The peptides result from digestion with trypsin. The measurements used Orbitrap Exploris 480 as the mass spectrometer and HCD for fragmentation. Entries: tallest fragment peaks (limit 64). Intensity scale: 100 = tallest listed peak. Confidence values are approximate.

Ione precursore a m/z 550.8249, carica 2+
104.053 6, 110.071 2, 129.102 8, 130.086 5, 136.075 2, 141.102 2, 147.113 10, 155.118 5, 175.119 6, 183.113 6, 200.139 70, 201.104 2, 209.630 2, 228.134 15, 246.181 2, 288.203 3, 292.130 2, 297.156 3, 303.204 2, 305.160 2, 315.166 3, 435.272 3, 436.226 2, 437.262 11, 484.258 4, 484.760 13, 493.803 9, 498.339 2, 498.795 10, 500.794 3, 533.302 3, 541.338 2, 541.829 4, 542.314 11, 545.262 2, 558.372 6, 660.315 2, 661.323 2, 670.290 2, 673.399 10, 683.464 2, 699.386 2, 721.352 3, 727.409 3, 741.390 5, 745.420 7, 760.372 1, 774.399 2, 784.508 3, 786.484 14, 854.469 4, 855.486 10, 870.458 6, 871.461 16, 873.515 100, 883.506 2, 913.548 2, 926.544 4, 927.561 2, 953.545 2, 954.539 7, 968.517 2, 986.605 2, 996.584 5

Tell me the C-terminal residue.
K, that is, lysine.

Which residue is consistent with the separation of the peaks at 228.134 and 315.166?
The match is serine (S): gap 87.032, residue mass 87.032.

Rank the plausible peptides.
NISIDRVGVK (near certain)

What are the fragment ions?
y8 873.52 | a2 200.14 | b2 228.13 | y7 786.48 | precursor-NH3++ 542.31 | y8++ 437.26 | y6 673.40 | y1 147.11 | y9++ 493.80 | y1-H2O 129.10 | b9 954.54 | y5 558.37 | y1-NH3 130.09 | a9 926.54 | b3-H2O 297.16 | b3 315.17 | y2 246.18 | y3 303.20 | y9 986.61